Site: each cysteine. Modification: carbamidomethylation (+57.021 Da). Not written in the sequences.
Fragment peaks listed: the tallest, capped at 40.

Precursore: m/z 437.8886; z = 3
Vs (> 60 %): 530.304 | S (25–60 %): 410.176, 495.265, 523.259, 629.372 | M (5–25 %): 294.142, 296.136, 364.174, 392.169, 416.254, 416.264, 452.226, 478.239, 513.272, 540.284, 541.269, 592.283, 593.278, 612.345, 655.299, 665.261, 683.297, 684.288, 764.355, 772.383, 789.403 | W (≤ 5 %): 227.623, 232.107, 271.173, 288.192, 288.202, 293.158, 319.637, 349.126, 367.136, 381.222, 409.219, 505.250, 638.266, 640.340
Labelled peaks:
  288.202 y2
  416.264 y3
  530.304 y4
  629.372 y5
  789.403 y6
  296.136 b3
  410.176 b4
  523.259 b5
  683.297 b6
  271.173 y2-NH3
  513.272 y4-NH3
  612.345 y5-NH3
  772.383 y6-NH3
  392.169 b4-H2O
  505.250 b5-H2O
  764.355 b7-H2O
  495.265 a5
  655.299 a6
  452.226 int. HSNL
Rank 1: AHSNLCVNQIR
Confidence: 99%
Also possible: -
PTMs: only the fixed ones
Theoretical neutral mass: 1310.6514 Da
Backbone bonds with an ion: 7 of 10
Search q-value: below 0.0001
Taxon: Caulobacter vibrioides
Neutral mass: 1310.644 Da
Specificity: one end was not made by the enzyme
Order not shown by the fragments: A1-S3, I10-R11

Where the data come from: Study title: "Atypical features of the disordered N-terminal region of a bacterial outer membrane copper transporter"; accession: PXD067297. Sample origin: Caulobacter vibrioides NA1000. Experimental condition: strain: NA1000; medium: PYE. The proteins had been digested by trypsin. Spectra were acquired on timsTOF Pro.